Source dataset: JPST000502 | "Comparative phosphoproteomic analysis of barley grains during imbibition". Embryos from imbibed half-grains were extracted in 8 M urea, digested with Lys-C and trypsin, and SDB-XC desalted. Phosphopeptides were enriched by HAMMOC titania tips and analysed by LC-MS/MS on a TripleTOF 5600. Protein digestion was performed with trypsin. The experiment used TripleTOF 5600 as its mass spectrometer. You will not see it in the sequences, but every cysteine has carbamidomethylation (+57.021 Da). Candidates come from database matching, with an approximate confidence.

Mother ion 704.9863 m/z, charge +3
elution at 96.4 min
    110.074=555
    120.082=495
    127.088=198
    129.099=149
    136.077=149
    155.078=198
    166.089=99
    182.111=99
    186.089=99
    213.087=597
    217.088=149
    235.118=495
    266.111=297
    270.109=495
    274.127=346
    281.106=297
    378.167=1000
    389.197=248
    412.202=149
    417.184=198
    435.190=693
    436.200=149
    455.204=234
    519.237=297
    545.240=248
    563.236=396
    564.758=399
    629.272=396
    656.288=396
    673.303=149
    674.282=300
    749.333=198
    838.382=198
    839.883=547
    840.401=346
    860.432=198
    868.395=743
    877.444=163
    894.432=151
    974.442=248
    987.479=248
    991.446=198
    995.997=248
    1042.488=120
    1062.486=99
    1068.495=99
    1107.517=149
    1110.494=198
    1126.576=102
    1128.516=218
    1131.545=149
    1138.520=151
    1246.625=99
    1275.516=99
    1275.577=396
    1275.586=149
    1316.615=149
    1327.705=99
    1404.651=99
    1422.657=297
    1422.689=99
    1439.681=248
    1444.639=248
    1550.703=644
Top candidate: HPGGSTHPDLEFFQQGPDF
Certainty: confident, 99%
PTMs: none
Elemental formula: C96H129N25O30
Share of listed intensity explained: 63%
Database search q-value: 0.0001
Measured neutral mass: 2111.937 Da
Order not fixed by the main ion series: H1-P2, G3-S5, T6-E11, P17-D18
Identified fragments:
110.074 imm. H
120.082 imm. F
166.089 y1
186.089 QG internal
213.087 PD internal
235.118 b2
270.109 GPD internal
274.127 b3-H2O
378.167 y3
417.184 y4-H2O
435.190 y4
436.200 b5
519.237 b6-H2O
545.240 y5-H2O
563.236 y5
564.758 b11(2+)
656.288 b7-H2O
673.303 y6-H2O
674.282 y6-NH3
838.382 y7
839.883 b15(2+)
868.395 b16(2+)
974.442 b18(2+)
1110.494 b11-H2O
1128.516 b11
1275.577 b12
1404.651 b13-H2O
1422.657 b13
1550.703 b14